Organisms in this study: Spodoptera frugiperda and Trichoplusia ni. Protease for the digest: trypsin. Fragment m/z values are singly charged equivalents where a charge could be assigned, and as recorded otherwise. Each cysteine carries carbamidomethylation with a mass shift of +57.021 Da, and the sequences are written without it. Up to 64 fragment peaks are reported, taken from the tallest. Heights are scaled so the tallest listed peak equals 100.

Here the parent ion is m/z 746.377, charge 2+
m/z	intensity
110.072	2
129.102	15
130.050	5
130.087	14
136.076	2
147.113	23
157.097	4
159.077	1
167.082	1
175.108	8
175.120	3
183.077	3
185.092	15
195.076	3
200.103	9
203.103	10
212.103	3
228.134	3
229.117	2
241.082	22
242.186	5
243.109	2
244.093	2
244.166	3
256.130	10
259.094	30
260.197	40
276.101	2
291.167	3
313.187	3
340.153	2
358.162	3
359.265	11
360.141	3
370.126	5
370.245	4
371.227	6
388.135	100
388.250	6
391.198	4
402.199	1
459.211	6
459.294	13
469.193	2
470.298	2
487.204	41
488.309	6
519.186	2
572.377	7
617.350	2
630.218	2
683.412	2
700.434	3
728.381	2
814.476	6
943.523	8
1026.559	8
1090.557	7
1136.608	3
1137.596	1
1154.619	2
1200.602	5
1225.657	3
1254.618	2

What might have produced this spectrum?
TTAQM(+15.99)ENQLAQLK (near certain)

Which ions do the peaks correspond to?
147.11 is y1 +K; 260.20 is y2 +L; 459.29 is y4 +AQ; 572.38 is y5 +L; 700.43 is y6 +Q; 814.48 is y7 +N; 943.52 is y8 +E; 1090.56 is y9 +M(+15.99); 203.10 is b2 +TT; 402.20 is b4 +AQ; 129.10 is y1-H2O; 130.09 is y1-NH3; 242.19 is y2-H2O; 370.25 is y3-H2O; 371.23 is y3-NH3; 683.41 is y6-NH3; 1026.56 is y9-CH4SO; 1154.62 is y10-CH4SO; 1200.60 is y10-H2O; 1225.66 is y11-CH4SO; 185.09 is b2-H2O; 256.13 is b3-H2O; 175.11 is a2; 313.19 is int(QLA); 519.19 is int(QM(+15.99)EN)

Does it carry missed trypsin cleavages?
No site was missed.

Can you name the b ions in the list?
b2 and b4.

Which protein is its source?
SFRICE_009650 (SFRICE_009650, A0A2H1WV81, Spodoptera frugiperda), residues 651 to 663 (shared; other genes: 1).